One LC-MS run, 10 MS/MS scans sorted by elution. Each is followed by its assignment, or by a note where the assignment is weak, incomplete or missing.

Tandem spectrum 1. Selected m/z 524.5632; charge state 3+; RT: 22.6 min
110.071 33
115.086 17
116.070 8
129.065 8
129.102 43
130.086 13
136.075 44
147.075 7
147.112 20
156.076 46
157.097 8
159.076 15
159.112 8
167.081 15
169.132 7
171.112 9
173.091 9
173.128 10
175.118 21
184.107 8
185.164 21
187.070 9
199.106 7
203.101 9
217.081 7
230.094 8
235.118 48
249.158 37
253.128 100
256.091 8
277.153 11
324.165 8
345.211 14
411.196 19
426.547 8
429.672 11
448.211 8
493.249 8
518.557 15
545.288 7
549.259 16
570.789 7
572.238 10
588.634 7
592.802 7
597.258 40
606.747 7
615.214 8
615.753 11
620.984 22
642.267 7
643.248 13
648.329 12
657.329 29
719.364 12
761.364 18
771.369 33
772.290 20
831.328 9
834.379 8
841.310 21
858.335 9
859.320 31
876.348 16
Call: QMERDESVGESAPH (highly likely, 90%)
Ions assigned: 156.076 [y1 +H], 253.128 [y2 +P], 324.165 [y3 +A], 411.196 [y4 +S], 597.258 [y6 +GE], 876.348 [b7], 235.118 [y2-H2O], 642.267 [b5-H2O], 643.248 [b5-NH3], 772.290 [b6-NH3], 858.335 [b7-H2O], 859.320 [b7-NH3], 429.672 [b7-H2O++], 572.238 [b10-H2O++], 615.753 [b11-H2O++], 518.557 [parent-H2O+++], 110.071 [Imm-H]

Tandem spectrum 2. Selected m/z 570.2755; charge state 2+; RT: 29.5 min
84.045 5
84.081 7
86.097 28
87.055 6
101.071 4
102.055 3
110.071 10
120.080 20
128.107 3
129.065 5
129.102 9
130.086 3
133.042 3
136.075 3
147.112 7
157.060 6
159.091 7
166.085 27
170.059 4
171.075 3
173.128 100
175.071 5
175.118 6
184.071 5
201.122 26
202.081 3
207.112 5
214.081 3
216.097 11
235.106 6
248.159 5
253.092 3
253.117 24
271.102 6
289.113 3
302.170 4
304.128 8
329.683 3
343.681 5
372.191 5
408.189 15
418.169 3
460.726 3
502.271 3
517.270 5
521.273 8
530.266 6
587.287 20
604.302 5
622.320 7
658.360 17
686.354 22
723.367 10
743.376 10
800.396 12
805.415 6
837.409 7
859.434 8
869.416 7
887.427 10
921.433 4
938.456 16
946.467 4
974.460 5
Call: RSTGGAGVGGSSF (almost certain, 99%)
Ions assigned: 166.085 [y1 +F], 253.117 [y2 +S], 530.266 [b6], 587.287 [b7 +G], 686.354 [b8 +V], 343.681 [b8++], 743.376 [b9 +G], 372.191 [b9++], 800.396 [b10 +G], 887.427 [b11 +S], 974.460 [b12 +S], 235.106 [y2-H2O], 869.416 [b11-H2O], 502.271 [a6], 658.360 [a8], 859.434 [a11], 946.467 [a12], 184.071 [int GGS-H2O], 202.081 [int GGS], 216.097 [int TGG], 289.113 [int GGSS], 120.080 [Imm-F]

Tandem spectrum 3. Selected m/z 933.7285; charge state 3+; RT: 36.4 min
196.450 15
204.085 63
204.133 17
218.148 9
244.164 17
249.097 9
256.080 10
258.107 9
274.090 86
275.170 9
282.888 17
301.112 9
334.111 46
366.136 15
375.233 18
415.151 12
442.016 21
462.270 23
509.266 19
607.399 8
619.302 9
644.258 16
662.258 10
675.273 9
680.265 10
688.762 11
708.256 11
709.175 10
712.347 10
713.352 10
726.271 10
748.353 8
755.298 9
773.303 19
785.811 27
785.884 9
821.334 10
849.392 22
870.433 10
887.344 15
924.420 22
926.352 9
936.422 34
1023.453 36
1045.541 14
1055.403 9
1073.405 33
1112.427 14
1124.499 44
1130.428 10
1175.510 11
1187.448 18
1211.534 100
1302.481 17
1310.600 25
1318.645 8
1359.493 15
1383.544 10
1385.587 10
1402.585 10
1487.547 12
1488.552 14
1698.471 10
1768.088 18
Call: EQRDDEGGGEGGDGQVSTSSTEEDLSR picked at isotope +2 (almost certain, 99%)
Ions assigned: 375.233 [y3 +LSR], 619.302 [y5 +ED], 849.392 [y7 +TE], 936.422 [y8 +S], 1023.453 [y9 +S], 1124.499 [y10 +T], 1211.534 [y11 +S], 1310.600 [y12 +V], 258.107 [b2 +EQ], 644.258 [b5 +RDD], 773.303 [b6 +E], 887.344 [b8 +GG], 1073.405 [b10 +GE], 1130.428 [b11 +G], 1187.448 [b12 +G], 1302.481 [b13 +D], 1359.493 [b14 +G], 1487.547 [b15 +Q], 755.298 [b6-H2O], 926.352 [b9-H2O], 1055.403 [b10-H2O], 1112.427 [b11-H2O], 301.112 [int DGQ], 1488.552 [b15 isotope]

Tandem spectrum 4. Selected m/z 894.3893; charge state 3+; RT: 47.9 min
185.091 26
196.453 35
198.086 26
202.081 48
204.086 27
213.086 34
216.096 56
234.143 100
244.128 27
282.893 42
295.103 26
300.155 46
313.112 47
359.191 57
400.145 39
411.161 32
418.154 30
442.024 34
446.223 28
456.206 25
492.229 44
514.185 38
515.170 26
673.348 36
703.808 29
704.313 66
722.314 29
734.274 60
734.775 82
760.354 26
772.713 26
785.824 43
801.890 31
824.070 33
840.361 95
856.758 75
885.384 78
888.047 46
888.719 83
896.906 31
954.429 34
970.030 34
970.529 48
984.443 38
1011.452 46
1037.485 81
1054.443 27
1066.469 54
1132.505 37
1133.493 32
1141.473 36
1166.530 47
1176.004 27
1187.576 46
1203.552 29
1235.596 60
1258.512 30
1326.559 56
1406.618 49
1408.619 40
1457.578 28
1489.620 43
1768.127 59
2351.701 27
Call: QSNSDQNNLC(+57.02)INGNHVYTEEESK picked at isotope +1 (highly likely, 85%); or QSNSDQNN(+0.98)LC(+57.02)INGNHVYTEEESK (less likely, 10%)
Either deamidation, or the instrument picked a heavier isotope.
Ions assigned (first sequence): 234.143 [y2 +SK], 492.229 [y4 +EE], 722.314 [y6 +TE], 885.384 [y7 +Y], 984.443 [y8 +V], 1406.618 [y12], 703.808 [y12++], 760.354 [y13++ +I], 840.361 [y14++ +C(+57.02)], 896.906 [y15++ +L], 1132.505 [y19++], 1176.004 [y20++ +S], 216.096 [b2 +QS], 704.313 [y6-H2O], 1066.469 [y18-NH3++], 198.086 [b2-H2O], 313.112 [b3-NH3], 400.145 [b4-NH3], 514.185 [b5-H2O], 515.170 [b5-NH3], 1258.512 [b22-H2O++], 888.047 [parent-H2O+++]

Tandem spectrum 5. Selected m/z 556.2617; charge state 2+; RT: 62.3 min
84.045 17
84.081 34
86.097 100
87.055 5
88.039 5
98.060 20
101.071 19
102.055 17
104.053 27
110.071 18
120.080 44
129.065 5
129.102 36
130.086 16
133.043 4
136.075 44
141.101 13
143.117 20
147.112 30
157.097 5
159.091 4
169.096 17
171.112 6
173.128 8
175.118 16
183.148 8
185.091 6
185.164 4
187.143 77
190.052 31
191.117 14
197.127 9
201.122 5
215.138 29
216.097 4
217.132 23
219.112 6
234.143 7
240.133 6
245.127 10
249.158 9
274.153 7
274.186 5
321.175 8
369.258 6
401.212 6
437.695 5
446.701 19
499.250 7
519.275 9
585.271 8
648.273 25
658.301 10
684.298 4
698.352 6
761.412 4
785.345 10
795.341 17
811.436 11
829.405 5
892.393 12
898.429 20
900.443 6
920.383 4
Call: FAPFSC(+57.02)PER picked at isotope +1 (more likely than not, 75%); or another sequence or form (less likely, 25%)
Ions assigned: 175.118 [y1 +R], 401.212 [y3 +PE], 648.273 [y5 +SC(+57.02)], 795.341 [y6 +F], 892.393 [y7 +P], 446.701 [y7++], 219.112 [b2 +FA], 437.695 [y7-H2O++], 191.117 [a2], 84.045 [Imm-E-H2O], 102.055 [Imm-E], 120.080 [Imm-F], 133.043 [Imm-C(cam)]

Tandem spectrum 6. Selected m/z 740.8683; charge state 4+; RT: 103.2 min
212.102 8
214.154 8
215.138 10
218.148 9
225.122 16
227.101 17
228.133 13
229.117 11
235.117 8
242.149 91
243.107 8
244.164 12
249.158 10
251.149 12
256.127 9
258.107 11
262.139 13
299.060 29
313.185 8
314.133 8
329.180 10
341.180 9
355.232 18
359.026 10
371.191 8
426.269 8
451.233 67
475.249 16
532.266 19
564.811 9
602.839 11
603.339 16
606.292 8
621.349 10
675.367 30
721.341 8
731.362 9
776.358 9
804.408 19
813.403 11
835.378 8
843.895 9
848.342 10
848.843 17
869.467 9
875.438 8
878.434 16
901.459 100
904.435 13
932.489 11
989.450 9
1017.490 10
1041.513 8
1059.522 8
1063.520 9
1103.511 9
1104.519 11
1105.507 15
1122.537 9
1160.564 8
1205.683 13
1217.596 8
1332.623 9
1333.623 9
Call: IQIAADSGGLMERPC(+57.02)SLTGTPESIEQAK picked at isotope +1 (highly likely, 90%)
Ions assigned: 218.148 [y2 +AK], 475.249 [y4 +EQ], 675.367 [y6 +SI], 804.408 [y7 +E], 901.459 [y8 +P], 451.233 [y8++], 1059.522 [y10 +GT], 1160.564 [y11 +T], 1017.490 [y18++], 242.149 [b2 +IQ], 355.232 [b3 +I], 426.269 [b4 +A], 813.403 [b9], 843.895 [b16++], 329.180 [y3-NH3], 1041.513 [y10-H2O], 878.434 [y16-H2O++], 1122.537 [y21-NH3++], 225.122 [b2-NH3], 835.378 [b16-NH3++], 214.154 [a2], 215.138 [int LT], 227.101 [int PE], 228.133 [int GGL], 256.127 [int GTP], 258.107 [int EQ], 313.185 [int QIA], 314.133 [int PES], 371.191 [int IEQ]

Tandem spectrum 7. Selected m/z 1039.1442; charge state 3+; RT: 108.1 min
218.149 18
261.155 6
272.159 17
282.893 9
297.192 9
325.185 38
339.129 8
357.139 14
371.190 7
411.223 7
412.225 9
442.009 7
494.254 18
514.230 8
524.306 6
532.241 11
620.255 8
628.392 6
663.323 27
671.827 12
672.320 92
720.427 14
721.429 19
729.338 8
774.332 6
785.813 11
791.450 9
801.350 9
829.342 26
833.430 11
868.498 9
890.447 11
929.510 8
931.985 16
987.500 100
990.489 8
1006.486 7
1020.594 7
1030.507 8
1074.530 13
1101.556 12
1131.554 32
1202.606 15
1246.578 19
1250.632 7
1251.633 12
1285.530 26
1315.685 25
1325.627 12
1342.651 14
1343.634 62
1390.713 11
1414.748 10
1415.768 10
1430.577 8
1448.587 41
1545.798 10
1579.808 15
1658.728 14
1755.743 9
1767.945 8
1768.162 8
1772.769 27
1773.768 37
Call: YLDDQGHPTEEYPLNPN(+0.98)GSPGGIAGLC(+57.02)SR (highly likely, 90%)
Ions assigned: 663.323 [y6], 833.430 [y8 +GI], 890.447 [y9 +G], 987.500 [y10 +P], 494.254 [y10++], 1074.530 [y11 +S], 1131.554 [y12 +G], 1246.578 [y13 +N(+0.98)], 1343.634 [y14 +P], 672.320 [y14++], 729.338 [y15++ +N], 829.342 [b7], 514.230 [b9++ +PT], 1285.530 [b11 +EE], 1448.587 [b12 +Y], 1658.728 [b14 +PL], 1772.769 [b15 +N], 1325.627 [y14-H2O], 1430.577 [b12-H2O], 1755.743 [b15-NH3], 801.350 [a7], 325.185 [int PLN], 357.139 [int PN(+0.98)GS], 620.255 [int PTEEY], 1773.768 [b15 isotope]

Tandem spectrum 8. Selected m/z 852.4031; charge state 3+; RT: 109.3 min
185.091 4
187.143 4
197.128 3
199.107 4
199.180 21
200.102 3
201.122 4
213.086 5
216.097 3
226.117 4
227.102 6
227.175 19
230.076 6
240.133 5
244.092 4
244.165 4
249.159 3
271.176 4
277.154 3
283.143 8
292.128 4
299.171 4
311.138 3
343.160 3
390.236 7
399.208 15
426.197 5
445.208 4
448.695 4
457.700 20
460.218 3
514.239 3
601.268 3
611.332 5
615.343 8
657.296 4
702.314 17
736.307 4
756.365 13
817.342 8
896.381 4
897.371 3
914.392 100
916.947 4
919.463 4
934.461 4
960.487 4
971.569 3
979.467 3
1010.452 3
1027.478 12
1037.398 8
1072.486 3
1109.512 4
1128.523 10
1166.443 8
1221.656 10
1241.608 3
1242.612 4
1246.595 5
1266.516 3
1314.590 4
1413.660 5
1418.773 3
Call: HIDGAYVYQNETEVGEGVNAM(+15.99)IK picked at isotope +2 (about even, 50%); or HIDGAYVYQN(+0.98)ETEVGEGVNAM(+15.99)IK picked at isotope +1 (less likely, 5%); or another sequence or form (about even, 45%)
Either deamidation, or the instrument picked a heavier isotope.
Ions assigned (first sequence): 934.461 [y9], 657.296 [b6], 756.365 [b7 +V], 460.218 [b8++ +Y], 1246.595 [y12-NH3]

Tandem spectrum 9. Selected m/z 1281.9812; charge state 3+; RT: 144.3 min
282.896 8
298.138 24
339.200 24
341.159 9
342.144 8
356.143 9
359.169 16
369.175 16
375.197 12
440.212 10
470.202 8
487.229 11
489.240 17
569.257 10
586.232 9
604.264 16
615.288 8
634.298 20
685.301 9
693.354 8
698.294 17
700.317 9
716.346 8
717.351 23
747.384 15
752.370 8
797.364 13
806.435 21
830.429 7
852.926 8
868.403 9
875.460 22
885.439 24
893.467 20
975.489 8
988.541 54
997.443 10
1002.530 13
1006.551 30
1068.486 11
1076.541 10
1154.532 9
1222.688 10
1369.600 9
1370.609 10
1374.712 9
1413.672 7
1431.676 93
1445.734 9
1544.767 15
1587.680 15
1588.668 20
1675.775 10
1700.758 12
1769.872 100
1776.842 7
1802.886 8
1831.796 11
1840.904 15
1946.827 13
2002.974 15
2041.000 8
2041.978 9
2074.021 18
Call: IVHLDDLSIPAEAAEEVAEAPQLPEETEVLTEEQK picked at isotope +1 (highly likely, 90%)
Ions assigned: 634.298 [y5], 747.384 [y6 +L], 975.489 [y8 +EV], 1076.541 [y9 +T], 1431.676 [y12 +PEE], 716.346 [y12++], 1544.767 [y13 +L], 1769.872 [y15 +PQ], 885.439 [y15++], 1840.904 [y16 +A], 2041.000 [y18 +AE], 693.354 [b6], 806.435 [b7 +L], 893.467 [b8 +S], 1006.551 [b9 +I], 1374.712 [b13], 2002.974 [b19], 2074.021 [b20 +A], 1413.672 [y12-H2O], 875.460 [b8-H2O], 988.541 [b9-H2O], 298.138 [int PAE], 339.200 [int PQL], 356.143 [int PEE], 369.175 [int PAEA], 440.212 [int PAEAA], 569.257 [int PAEAAE], 586.232 [int PEETE], 685.301 [int PEETEV]

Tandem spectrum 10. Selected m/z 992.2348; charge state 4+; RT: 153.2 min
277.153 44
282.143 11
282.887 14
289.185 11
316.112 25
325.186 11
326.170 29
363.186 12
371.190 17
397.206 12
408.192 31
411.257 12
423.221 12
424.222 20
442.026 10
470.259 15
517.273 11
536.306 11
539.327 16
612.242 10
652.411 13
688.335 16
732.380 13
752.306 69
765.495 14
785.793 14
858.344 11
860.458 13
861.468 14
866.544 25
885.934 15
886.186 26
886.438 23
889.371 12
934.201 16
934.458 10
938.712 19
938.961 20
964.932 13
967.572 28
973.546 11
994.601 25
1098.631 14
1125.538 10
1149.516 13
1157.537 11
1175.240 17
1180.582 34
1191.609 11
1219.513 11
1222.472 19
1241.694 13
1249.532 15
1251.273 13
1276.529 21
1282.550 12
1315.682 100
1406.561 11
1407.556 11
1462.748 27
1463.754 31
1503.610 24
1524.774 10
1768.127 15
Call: DVPNPNQEDDDDEGETFNPLRVDVFLQTLLHLAAK picked at isotope +1 (about even, 45%); or DVPNPN(+0.98)QEDDDDEGETFNPLRVDVFLQTLLHLAAK (less likely, 15%); or DVPN(+0.98)PNQEDDDDEGETFNPLRVDVFLQTLLHLAAK (less likely, 10%); or DVPNPNQEDDDDEGETFN(+0.98)PLRVDVFLQTLLHLAAK (less likely, 10%); or another sequence or form (less likely, 20%)
Ions assigned (first sequence): 289.185 [y3 +AAK], 539.327 [y5 +HL], 652.411 [y6 +L], 765.495 [y7 +L], 866.544 [y8 +T], 994.601 [y9 +Q], 967.572 [y17++], 1241.694 [y22++], 1180.582 [y31+++]

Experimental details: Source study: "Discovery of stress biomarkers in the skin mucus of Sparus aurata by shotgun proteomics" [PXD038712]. In terms of species, the sample is from Sparus aurata. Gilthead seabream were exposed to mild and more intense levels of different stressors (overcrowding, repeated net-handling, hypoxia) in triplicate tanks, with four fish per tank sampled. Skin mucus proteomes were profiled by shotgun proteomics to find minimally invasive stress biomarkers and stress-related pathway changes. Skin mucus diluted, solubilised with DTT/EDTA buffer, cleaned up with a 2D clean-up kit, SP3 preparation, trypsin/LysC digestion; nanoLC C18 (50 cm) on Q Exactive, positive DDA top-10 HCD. Sample conditions: material: skin mucus; treatment: hypoxia. Digestion enzyme: trypsin. MS instrument: Q Exactive.